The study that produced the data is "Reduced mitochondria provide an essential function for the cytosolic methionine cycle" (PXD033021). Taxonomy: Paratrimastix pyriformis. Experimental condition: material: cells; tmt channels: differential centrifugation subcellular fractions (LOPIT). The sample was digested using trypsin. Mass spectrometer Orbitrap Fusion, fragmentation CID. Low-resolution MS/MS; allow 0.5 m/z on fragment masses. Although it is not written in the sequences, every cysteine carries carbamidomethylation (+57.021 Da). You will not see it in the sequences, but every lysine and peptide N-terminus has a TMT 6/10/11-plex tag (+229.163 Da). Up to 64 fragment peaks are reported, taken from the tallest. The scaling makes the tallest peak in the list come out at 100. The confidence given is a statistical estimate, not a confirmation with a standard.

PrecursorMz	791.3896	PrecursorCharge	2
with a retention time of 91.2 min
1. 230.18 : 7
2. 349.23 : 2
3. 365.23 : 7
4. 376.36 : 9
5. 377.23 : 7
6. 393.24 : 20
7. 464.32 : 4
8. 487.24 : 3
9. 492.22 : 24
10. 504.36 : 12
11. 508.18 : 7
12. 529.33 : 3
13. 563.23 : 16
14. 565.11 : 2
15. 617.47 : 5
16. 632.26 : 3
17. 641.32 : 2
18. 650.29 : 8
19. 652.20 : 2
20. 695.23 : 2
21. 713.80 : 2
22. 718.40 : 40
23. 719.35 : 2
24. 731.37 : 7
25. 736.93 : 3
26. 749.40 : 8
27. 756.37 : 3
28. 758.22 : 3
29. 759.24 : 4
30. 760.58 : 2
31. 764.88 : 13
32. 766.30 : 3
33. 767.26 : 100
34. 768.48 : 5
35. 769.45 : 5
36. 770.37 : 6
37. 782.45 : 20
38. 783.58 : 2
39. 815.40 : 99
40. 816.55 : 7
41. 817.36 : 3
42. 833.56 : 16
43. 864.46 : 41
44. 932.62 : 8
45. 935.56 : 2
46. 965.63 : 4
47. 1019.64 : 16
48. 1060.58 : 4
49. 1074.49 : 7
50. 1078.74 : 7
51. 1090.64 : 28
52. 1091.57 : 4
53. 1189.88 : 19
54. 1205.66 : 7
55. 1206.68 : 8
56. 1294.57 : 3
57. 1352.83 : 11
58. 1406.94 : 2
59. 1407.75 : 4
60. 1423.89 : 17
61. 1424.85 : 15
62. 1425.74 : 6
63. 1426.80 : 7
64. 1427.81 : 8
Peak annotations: 718.40 is y7 | 815.40 is y8 | 1074.49 is y11 | 508.18 is b2 | 652.20 is b4 | 767.26 is b5 | 864.46 is b6 | 935.56 is b7 | 1294.57 is b11 | 1407.75 is b12 | 749.40 is b5-H2O | 349.23 is a1 | 782.45 is precursor-H2O^2+ | 719.35 is y7 isotope | 816.55 is y8 isotope
Peptide matches: {"FMGSDPAGCAALR": 0.99}
Modifications: only the fixed ones; Chemical formula: C64[13C]4H109N18[15N]O20S2; Monoisotopic mass: 1580.7642 Da; Explained intensity: 47%; Backbone bonds with an ion: 7 of 12; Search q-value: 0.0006; Protein match: Glutathione synthetase (PAPYR_1875, A0ABQ8URH2); Species: Paratrimastix pyriformis; Observed mass: 1580.765 Da; Residues whose order the peaks leave open: F1-M2, G3-S4, G8-A11